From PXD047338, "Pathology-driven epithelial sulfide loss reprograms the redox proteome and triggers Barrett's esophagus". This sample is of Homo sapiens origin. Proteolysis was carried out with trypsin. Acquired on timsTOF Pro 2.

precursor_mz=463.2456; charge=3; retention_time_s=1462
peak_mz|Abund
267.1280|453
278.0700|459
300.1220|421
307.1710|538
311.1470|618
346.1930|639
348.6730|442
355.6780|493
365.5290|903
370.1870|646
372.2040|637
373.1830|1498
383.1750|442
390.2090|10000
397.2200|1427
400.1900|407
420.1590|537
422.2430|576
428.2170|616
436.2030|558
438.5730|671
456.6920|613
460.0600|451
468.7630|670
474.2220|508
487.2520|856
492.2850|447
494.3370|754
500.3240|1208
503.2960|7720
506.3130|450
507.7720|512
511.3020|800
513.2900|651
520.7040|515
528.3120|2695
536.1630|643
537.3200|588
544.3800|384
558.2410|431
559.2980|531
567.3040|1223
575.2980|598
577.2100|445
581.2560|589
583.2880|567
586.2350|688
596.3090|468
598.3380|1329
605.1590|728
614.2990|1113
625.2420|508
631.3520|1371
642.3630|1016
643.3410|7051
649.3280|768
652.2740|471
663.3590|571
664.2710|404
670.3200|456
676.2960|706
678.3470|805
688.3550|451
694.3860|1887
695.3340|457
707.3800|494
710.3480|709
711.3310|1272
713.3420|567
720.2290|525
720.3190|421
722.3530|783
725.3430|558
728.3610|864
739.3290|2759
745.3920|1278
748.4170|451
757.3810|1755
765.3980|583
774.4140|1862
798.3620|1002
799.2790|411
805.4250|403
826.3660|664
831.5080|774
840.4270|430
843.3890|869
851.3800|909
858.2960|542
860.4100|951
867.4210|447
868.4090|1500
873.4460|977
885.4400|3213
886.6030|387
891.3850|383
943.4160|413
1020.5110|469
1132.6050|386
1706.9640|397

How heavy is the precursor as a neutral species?
By the relation M = (m/z − 1.00728) × 3, M is 1386.715 Da.

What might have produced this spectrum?
KANTLDNQLTNR (very high, 99%)

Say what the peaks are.
307.1710: y(5)-H2O 2+
370.1870: b(7)-H2O 2+
372.2040: y(3)-H2O
373.1830: y(3)-NH3
390.2090: y(3)
397.2200: b(4)-H2O
487.2520: y(8) 2+
503.2960: y(4)
528.3120: b(5)
631.3520: y(5)
643.3410: b(6)
728.3610: y(6)-NH3
745.3920: y(6)
757.3810: b(7)
843.3890: y(7)-NH3
860.4100: y(7)
867.4210: b(8)-H2O
868.4090: b(8)-NH3
885.4400: b(8)